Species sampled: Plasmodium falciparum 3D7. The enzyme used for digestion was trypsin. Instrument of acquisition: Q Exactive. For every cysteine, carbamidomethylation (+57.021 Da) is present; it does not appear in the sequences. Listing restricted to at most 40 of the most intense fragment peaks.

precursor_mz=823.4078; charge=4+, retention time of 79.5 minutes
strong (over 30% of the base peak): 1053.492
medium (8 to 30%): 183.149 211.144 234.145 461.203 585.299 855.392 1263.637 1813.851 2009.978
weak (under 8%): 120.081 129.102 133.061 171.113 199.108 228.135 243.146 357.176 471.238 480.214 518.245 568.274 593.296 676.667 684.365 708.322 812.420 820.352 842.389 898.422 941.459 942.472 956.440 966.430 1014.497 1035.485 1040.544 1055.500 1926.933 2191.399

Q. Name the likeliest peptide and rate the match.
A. NKENVVQEVQEDKGTDITPLPTFDIMDSK
Chance of being right: 0.99
Other possibilities: none in contention

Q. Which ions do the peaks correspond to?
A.
| m/z | ion |
|---|---|
| 234.15 | y2 |
| 480.21 | y4 |
| 593.30 | y5 |
| 708.32 | y6 |
| 855.39 | y7 |
| 956.44 | y8 |
| 1053.49 | y9 |
| 1263.64 | y11 |
| 243.15 | b2 |
| 585.30 | b5 |
| 684.37 | b6 |
| 812.42 | b7 |
| 471.24 | b8++ |
| 1040.54 | b9 |
| 1813.85 | b16 |
| 1926.93 | b17 |
| 1014.50 | b18++ |
| 676.67 | b18+++ |
| 129.10 | y1-H2O |
| 1035.49 | y9-H2O |
| 518.25 | y9-H2O++ |
| 568.27 | b5-NH3 |
| 898.42 | b16-H2O++ |
| 2009.98 | b18-H2O |
| 171.11 | int TP-CO |
| 183.15 | int PL-CO |
| 199.11 | int TP |
| 211.14 | int PL |
| 228.14 | int VQ |
| 357.18 | int VQE |
| 461.20 | int PTFD |
| 120.08 | imm(F) |

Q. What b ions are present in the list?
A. b2, b5, b6, b7, b8, b9, b16, b17 and b18.

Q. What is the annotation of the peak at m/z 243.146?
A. Assignment for m/z 243.146: b2, i.e. the first 2 residues (NK), charge 1+.

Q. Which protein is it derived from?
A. Cytoadherence linked asexual protein 9 (PF3D7_0935800, Q8I2G2), residues 1257 to 1285.

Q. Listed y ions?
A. y2, y4, y5, y6, y7, y8, y9 and y11.